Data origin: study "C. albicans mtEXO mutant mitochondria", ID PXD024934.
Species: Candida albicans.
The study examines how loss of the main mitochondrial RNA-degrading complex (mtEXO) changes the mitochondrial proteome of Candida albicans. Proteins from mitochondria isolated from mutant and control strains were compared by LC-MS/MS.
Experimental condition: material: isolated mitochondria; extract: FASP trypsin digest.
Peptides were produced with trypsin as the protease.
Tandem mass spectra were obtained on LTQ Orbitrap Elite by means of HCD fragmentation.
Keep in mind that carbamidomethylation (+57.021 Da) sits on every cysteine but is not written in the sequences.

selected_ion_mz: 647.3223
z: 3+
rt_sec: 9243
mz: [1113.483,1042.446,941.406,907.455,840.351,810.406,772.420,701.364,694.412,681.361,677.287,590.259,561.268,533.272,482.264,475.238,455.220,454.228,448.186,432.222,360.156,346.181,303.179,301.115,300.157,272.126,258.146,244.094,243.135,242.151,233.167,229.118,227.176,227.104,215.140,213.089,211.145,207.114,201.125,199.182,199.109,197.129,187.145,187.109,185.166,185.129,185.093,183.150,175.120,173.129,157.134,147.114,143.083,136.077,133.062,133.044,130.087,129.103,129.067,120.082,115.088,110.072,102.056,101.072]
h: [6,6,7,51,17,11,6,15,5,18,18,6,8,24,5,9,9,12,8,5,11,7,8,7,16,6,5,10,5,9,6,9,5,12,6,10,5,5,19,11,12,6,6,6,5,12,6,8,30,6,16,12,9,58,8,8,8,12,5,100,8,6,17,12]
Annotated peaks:
y1 +R 175.120
y5 681.361
y6 +E 810.406
y7 +P 907.455
y7++ 454.228
b2 +DQ 244.094
b3 +G 301.115
b4 +F 448.186
b5 +L 561.268
a5 533.272
internal PDF 360.156
imm Q 101.072
imm E 102.056
imm F 120.082
imm Y 136.077
Leading candidate: DQGFLPDFLPETEYIR - confident, 99%
Elemental formula: C90H130N20O28
Calculated mass: 1938.9363 Da
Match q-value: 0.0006
Protein match: Malate synthase (MLS1, Q5APD2)
Organism: Candida albicans
Stretches of unproven order: D1-Q2, P6-L9, T12-I15